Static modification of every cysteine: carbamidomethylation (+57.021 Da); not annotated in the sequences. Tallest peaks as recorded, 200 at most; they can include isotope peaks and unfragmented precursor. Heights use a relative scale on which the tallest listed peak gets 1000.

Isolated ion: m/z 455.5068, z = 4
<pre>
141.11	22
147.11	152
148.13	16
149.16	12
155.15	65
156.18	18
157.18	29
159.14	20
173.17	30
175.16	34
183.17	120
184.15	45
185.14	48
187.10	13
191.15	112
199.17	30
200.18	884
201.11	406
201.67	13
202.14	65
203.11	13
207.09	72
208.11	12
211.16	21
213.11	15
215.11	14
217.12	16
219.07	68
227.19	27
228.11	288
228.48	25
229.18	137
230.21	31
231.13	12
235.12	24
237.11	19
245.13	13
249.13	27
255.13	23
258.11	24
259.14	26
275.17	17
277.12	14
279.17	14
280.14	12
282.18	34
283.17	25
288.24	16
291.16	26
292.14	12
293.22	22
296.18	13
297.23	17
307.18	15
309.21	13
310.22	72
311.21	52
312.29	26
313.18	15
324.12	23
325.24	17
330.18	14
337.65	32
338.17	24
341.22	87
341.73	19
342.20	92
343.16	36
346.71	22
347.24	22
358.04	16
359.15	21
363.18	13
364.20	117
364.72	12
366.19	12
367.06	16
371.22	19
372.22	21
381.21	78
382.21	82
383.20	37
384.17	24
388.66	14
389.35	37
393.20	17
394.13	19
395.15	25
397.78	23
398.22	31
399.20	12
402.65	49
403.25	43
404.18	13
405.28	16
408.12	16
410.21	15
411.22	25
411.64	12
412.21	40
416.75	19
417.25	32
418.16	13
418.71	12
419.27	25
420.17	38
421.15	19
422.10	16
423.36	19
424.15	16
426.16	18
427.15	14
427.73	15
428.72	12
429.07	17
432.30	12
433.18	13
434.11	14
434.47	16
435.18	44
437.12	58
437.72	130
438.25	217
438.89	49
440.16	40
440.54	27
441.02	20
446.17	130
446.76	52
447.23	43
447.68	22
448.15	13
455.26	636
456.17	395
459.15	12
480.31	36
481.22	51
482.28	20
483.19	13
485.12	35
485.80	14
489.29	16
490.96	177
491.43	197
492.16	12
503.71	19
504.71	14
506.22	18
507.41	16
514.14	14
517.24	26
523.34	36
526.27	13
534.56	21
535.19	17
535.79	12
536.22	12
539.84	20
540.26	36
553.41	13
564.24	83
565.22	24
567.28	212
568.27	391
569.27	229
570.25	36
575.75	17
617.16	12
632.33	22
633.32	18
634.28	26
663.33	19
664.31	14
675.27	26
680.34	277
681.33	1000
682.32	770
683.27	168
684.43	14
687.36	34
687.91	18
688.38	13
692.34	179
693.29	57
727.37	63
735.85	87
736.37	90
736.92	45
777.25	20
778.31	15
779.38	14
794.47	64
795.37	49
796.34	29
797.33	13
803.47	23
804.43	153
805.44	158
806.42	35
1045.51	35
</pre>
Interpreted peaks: 147.11 (y1), 682.32 (y6), 228.11 (b4++ or y4++)
Ranked matches:
1) DIKPDNILIDLDGHIK (30%)
Neutral mass: 1817.998 Da

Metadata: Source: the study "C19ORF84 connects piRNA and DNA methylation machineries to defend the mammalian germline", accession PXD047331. Source organism: Mus musculus. Proteolysis: trypsin. Spectra were recorded on Orbitrap Fusion Lumos using HCD fragmentation. Fragment m/z values are accurate only to about 0.5.